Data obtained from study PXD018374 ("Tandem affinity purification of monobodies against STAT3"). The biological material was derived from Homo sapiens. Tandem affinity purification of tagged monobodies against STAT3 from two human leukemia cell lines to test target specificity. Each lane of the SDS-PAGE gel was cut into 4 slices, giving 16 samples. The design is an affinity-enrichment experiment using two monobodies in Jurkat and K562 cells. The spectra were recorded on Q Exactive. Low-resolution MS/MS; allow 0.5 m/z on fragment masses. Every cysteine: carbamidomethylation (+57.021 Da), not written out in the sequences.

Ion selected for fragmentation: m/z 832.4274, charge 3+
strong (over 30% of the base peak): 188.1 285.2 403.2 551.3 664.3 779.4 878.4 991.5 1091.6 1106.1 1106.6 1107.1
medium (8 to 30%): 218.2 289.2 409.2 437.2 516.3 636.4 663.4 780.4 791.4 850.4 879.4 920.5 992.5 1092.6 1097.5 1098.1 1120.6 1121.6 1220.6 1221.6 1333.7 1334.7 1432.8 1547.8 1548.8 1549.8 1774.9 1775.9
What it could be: not identified
Measured neutral mass: 2494.260 Da